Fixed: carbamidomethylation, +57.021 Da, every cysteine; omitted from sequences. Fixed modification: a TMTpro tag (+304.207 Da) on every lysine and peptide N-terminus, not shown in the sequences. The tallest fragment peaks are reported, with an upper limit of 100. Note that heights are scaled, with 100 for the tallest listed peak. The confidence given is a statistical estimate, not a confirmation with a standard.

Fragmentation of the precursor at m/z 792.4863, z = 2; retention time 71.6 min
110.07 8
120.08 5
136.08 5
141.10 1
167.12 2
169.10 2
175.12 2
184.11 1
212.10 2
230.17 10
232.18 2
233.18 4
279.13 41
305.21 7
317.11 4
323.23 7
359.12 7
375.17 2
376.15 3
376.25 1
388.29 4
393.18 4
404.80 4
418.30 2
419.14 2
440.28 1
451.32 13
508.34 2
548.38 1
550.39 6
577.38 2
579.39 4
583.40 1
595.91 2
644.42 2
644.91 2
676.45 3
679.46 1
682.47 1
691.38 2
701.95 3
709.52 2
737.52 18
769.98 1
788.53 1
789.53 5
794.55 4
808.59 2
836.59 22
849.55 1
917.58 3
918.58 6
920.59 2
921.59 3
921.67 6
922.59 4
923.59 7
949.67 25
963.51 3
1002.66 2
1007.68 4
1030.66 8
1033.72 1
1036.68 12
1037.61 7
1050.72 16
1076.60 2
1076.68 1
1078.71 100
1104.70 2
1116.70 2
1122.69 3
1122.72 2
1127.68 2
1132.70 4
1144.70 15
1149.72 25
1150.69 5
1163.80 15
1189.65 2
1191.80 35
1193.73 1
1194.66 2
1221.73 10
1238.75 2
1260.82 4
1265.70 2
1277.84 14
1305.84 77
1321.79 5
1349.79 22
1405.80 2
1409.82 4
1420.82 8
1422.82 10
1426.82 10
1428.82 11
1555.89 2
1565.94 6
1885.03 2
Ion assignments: 136.08 Y immonium | 184.11 int. NP-CO | 212.10 int. NP | 279.13 y2+ | 305.21 cleaved tag | 375.17 y3-H2O+ | 376.15 y3-NH3+ | 393.18 y3+ | 644.42 b6-H2O++ | 644.91 b6-NH3++ | 701.95 b7++ | 709.52 a1+ | 737.52 b1+ | 808.59 a2+ | 836.59 b2+ | 921.67 a3+ | 949.67 b3+ | 1050.72 a4+ | 1078.71 b4+ | 1163.80 a5+ | 1191.80 b5+ | 1277.84 a6+ | 1305.84 b6+
Matches:
#1 KVIEINPY	0.99
Monoisotopic mass: 1582.9580 Da; Precursor error: +0.0 ppm; Matched intensity: 53%; Cleavages seen: 7 of 7; Neutral mass: 1582.958 Da; Cleavage: one end was not made by the enzyme

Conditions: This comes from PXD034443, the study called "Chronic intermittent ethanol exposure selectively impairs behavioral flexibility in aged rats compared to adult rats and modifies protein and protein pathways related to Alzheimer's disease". The sample was sourced from Rattus norvegicus. Proteolysis was carried out with trypsin. Note that the instrument was Q Exactive HF.